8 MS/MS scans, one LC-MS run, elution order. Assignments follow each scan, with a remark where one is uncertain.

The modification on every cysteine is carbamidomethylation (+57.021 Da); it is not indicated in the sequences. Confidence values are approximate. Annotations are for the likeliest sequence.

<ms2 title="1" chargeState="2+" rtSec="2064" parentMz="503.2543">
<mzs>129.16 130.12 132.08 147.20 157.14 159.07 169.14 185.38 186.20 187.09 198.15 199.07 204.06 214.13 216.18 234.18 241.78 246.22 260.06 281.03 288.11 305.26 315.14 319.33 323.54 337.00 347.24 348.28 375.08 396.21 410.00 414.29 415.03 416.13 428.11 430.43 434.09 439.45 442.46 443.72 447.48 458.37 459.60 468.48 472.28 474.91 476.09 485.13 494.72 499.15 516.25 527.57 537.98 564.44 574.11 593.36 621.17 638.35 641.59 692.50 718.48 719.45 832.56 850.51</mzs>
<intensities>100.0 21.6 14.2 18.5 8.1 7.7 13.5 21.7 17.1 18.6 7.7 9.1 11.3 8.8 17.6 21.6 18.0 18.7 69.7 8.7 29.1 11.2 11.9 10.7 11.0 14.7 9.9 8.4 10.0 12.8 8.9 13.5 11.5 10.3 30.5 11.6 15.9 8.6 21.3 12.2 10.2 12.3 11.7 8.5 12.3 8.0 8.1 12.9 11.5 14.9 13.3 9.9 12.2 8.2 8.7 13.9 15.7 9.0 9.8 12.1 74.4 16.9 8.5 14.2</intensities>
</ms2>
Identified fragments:
m/z 129.16: y1-H2O
m/z 147.20: y1
m/z 159.07: immonium W
m/z 216.18: y2-H2O
m/z 234.18: y2
m/z 260.06: a2
m/z 288.11: b2
m/z 305.26: y3
m/z 434.09: y4
m/z 718.48: y7
m/z 719.45: y7 M+1
Proposed sequence: TWGNLEASK (0.95)
Chemical formula: C44H68N12O15
Precursor mass error: +1.3 ppm
Share of listed intensity explained: 37%
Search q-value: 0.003
Neutral mass: 1004.494 Da

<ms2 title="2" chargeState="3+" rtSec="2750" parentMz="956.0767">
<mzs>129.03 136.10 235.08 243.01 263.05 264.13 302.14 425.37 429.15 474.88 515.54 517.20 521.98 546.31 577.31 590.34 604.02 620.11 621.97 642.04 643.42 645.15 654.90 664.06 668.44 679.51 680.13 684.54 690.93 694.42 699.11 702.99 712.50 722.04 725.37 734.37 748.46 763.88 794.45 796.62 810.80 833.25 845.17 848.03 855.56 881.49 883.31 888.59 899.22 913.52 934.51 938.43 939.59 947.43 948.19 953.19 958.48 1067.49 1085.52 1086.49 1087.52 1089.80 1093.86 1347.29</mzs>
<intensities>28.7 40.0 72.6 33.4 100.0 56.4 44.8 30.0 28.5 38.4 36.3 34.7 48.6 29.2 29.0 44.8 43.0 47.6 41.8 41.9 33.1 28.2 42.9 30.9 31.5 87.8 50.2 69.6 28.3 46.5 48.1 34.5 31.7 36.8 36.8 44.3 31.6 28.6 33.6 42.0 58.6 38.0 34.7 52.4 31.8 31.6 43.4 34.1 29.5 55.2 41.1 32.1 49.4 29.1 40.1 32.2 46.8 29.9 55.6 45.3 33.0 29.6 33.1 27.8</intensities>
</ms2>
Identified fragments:
m/z 679.51: b14++
m/z 794.45: y7
m/z 1067.49: y10-H2O
m/z 1085.52: y10
m/z 1086.49: y10 M+1
Proposed sequence: DKAPETDSADAAANGAGPAAPPPEETDDDA (0.85)
Chemical formula: C116H176N32O53
Precursor mass error: +0.8 ppm
Share of listed intensity explained: 10%
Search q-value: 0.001
Neutral mass: 2865.208 Da

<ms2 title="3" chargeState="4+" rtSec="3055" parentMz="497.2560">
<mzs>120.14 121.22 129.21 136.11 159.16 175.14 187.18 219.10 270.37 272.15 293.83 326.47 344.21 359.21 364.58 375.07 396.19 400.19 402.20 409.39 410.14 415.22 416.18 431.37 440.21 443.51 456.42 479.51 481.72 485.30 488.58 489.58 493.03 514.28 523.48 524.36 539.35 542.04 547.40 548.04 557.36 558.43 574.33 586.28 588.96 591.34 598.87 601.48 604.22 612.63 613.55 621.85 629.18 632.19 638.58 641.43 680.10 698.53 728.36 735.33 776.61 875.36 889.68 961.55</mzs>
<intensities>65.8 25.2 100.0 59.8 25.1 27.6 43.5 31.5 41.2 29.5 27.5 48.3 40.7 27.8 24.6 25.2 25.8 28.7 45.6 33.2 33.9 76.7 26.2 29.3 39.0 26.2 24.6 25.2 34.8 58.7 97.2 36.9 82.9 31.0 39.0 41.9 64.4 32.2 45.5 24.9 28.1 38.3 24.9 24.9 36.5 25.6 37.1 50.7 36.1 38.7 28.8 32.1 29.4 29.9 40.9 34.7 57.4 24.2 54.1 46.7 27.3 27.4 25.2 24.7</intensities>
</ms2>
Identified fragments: none
Proposed sequence: unknown
Neutral mass: 1984.995 Da

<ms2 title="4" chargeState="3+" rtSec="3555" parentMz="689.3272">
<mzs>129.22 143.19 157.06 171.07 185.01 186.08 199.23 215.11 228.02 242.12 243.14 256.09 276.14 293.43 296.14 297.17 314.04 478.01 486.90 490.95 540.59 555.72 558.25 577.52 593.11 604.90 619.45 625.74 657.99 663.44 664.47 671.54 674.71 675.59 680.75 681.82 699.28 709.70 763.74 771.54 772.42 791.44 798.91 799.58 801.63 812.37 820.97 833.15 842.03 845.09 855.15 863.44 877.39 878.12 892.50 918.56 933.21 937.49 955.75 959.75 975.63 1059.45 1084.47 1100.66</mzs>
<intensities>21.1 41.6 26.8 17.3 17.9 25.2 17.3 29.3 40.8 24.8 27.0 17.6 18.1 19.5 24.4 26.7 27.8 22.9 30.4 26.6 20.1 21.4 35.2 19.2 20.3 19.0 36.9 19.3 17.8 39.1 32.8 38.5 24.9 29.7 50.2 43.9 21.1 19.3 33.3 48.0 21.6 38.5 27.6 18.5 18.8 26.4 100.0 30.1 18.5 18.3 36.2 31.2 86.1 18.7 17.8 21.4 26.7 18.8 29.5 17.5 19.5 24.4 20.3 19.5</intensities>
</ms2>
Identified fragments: none
Proposed sequence: unidentified
Neutral mass: 2064.960 Da

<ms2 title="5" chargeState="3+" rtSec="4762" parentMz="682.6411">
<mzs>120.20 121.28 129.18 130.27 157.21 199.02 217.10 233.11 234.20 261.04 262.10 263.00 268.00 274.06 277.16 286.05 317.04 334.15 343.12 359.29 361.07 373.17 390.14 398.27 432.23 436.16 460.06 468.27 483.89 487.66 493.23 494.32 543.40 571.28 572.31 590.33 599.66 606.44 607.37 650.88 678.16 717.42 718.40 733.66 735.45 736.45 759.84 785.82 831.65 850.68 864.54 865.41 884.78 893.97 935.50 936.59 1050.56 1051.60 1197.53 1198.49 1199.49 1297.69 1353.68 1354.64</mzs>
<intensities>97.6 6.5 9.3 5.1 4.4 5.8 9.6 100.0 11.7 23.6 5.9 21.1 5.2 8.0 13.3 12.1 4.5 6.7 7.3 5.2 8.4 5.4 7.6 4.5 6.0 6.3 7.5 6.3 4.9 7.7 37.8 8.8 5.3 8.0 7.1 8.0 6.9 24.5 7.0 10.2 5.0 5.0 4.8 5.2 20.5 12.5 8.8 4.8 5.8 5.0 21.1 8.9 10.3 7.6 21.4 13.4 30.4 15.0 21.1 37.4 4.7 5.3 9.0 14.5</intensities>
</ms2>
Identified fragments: none
Proposed sequence: unknown
Neutral mass: 2044.901 Da

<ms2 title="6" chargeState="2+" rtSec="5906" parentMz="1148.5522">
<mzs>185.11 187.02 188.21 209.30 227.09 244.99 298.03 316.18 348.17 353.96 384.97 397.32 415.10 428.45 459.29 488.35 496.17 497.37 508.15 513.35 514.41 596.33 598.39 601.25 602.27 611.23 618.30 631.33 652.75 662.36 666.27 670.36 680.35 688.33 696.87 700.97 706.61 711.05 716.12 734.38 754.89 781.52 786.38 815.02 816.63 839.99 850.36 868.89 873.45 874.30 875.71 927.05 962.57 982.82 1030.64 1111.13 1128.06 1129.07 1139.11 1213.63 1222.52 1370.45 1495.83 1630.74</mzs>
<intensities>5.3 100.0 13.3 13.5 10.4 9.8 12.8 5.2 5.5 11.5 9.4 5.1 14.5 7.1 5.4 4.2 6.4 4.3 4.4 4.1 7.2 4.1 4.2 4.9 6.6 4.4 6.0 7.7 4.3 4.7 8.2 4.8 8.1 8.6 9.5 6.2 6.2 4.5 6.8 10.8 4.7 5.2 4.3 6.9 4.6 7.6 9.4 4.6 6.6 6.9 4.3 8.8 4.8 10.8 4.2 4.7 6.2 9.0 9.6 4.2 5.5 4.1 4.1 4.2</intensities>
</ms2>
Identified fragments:
m/z 187.02: y2
m/z 209.30: b2-H2O
m/z 227.09: b2
m/z 298.03: y3-H2O
m/z 316.18: y3
m/z 488.35: y5
m/z 601.25: y6
m/z 662.36: b6
m/z 962.57: b10-H2O
m/z 1222.52: b12
Proposed sequence: ILSNSFGFGGQNTCLVLGDEPA (0.90)
Chemical formula: C100H154N26O34S
Precursor mass error: +2.5 ppm
Share of listed intensity explained: 32%
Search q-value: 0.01
Neutral mass: 2295.090 Da

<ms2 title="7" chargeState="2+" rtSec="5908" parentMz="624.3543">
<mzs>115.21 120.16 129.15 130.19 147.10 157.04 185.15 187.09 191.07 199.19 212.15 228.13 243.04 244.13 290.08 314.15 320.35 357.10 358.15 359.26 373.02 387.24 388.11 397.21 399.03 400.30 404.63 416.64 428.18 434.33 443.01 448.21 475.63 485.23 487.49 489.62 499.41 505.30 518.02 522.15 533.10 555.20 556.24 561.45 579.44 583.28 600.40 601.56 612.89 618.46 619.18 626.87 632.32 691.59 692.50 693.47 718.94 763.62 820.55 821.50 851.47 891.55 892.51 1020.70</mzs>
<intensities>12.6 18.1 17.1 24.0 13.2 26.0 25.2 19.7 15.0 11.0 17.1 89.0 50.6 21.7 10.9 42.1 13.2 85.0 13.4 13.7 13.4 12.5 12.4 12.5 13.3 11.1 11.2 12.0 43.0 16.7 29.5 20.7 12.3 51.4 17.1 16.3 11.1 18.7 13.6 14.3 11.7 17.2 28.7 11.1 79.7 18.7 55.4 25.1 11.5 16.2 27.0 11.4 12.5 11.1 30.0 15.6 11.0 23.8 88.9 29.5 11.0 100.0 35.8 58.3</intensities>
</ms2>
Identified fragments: none
Proposed sequence: unidentified
Neutral mass: 1246.694 Da

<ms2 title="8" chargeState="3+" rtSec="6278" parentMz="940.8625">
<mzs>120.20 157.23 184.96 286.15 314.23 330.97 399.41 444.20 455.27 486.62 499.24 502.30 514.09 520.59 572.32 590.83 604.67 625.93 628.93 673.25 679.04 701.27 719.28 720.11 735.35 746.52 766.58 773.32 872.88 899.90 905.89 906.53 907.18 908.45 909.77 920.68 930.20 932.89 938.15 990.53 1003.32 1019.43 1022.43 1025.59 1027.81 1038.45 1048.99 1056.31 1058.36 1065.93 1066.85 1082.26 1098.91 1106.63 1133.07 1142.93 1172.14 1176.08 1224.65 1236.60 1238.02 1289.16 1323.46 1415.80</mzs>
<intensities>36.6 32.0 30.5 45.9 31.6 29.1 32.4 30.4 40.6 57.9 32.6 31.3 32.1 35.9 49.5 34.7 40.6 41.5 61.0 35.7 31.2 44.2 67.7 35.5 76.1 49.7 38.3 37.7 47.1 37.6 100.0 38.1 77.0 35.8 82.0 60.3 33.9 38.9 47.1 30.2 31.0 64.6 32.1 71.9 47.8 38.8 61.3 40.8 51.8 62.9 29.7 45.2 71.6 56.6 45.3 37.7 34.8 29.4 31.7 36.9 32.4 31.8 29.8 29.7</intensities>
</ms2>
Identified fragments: none
Proposed sequence: no peptide assigned
Neutral mass: 2819.566 Da

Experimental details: Sampled organism(s): Methylorubrum extorquens PA1. Experimental condition: strain: PA1; material: bacterial cells. Digested with trypsin. Measured on Orbitrap Fusion (HCD). Fragment m/z values are accurate only to about 0.5.